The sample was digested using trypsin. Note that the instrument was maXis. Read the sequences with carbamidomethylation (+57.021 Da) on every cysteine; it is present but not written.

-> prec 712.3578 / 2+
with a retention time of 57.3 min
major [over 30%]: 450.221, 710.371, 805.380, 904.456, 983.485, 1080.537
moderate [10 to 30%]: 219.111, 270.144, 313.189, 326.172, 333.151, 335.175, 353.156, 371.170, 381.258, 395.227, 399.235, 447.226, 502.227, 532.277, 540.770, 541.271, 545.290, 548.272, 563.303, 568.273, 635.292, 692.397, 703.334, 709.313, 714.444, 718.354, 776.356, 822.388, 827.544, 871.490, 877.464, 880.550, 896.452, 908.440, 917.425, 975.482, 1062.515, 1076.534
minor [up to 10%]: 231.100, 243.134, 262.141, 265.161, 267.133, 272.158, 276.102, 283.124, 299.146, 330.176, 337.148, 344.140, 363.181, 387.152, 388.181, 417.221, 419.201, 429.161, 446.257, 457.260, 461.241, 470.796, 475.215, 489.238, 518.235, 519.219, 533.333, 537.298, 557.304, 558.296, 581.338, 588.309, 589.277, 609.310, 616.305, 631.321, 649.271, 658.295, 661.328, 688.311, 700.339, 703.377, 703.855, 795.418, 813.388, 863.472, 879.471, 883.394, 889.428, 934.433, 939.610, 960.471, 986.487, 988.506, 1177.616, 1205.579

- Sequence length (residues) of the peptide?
  Its length is 12 residues.

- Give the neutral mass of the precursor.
  It comes to 1422.701 Da, via (m/z − 1.00728) × 2.

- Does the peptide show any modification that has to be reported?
  No reportable modification.

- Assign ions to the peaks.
  m/z 231.100: b2
m/z 262.141: y2
m/z 326.172: b3-H2O
m/z 371.170: internal PSW
m/z 450.221: y4
m/z 540.770: y9++
m/z 545.290: y5-H2O
m/z 563.303: y5
m/z 588.309: y10-H2O++
m/z 631.321: internal PSWFL
m/z 703.855: precursor-NH3++
m/z 710.371: y6
m/z 718.354: internal PSWFLS
m/z 896.452: y7
m/z 983.485: y8
m/z 1062.515: y9-H2O
m/z 1080.537: y9

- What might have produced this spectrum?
  ETIPSWFLSTDK
Est. probability: 0.99

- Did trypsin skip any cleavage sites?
  Zero missed sites.

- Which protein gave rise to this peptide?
  Mediator of RNA polymerase II transcription subunit 33A (MED33A, Q9LUG9), residues 1159 to 1170; it is shared, with other genes numbering 1.